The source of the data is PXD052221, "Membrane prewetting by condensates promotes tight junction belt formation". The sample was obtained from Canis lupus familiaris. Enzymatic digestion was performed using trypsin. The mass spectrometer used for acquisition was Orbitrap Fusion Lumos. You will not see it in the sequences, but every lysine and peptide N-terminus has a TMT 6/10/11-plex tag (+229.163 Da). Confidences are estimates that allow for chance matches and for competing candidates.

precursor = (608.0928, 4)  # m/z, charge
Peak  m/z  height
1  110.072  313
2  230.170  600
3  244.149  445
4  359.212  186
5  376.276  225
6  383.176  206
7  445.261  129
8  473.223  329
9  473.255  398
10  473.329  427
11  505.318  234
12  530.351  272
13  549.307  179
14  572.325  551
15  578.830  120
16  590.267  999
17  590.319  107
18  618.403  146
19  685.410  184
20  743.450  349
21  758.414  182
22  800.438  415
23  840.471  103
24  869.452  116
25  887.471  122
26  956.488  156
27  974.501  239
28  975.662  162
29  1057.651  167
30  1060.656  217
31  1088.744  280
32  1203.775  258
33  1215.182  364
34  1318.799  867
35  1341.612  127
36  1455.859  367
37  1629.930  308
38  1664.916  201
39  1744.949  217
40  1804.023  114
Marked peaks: 110.072 is immonium H, 230.170 is whole tag, 376.276 is y1+, 445.261 is a3+, 473.255 is b3+, 505.318 is y2+, 572.325 is b4+, 618.403 is y3+, 685.410 is b5+, 800.438 is b6+, 869.452 is b7-H2O+, 887.471 is b7+, 956.488 is b8-H2O+, 974.501 is b8+, 975.662 is y4+, 1088.744 is y5+, 1203.775 is y6+, 1215.182 is p++, 1318.799 is y7+, 1341.612 is b11+, 1455.859 is y8+, 1629.930 is y10+, 1744.949 is y11+
Match: GGEVLDSSHDDIKLEK
Posterior probability: 0.99
Calculated mass: 2428.3418 Da
Mass error: +0.1 ppm
Matched intensity: 60%
Bonds covered: 13 of 15
Measured neutral mass: 2428.342 Da